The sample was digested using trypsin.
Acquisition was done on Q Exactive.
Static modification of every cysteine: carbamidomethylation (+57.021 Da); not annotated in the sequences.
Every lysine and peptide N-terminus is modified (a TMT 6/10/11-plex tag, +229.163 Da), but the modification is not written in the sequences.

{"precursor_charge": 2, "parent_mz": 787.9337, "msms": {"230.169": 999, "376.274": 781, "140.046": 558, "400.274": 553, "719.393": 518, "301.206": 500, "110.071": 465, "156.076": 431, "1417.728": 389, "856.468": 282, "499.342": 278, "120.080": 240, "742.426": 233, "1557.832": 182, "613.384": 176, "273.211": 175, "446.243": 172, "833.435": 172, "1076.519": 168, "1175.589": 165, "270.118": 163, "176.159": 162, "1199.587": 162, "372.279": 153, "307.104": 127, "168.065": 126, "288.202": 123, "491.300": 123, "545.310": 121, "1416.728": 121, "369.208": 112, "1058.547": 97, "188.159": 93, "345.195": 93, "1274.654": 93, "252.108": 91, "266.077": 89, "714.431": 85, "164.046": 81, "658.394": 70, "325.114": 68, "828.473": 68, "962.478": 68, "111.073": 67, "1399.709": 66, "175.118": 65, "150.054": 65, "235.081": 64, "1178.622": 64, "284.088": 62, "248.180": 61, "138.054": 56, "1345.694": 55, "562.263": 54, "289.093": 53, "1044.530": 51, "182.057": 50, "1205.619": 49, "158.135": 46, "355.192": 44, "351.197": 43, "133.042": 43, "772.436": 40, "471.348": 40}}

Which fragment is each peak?
  376.27 y1 +K
  491.30 y2 +D
  719.39 y4 +PM
  833.44 y5 +N
  962.48 y6 +E
  1076.52 y7 +N
  1175.59 y8 +V
  1274.65 y9 +V
  301.21 b1 +A
  400.27 b2 +V
  499.34 b3 +V
  613.38 b4 +N
  742.43 b5 +E
  856.47 b6 +N
  1199.59 b9 +PMD
  273.21 a1
  372.28 a2
  471.35 a3
  714.43 a5
  828.47 a6
  230.17 intact tag

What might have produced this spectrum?
1. AVVNENPMDK: secure

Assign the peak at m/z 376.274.
The peak at m/z 376.274 belongs to y1, i.e. the last residue (K), charge 1+.

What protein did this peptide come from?
Kinesin-like protein 6 (NEMVEDRAFT_v1g245960, A7SL10), residues 360 to 369.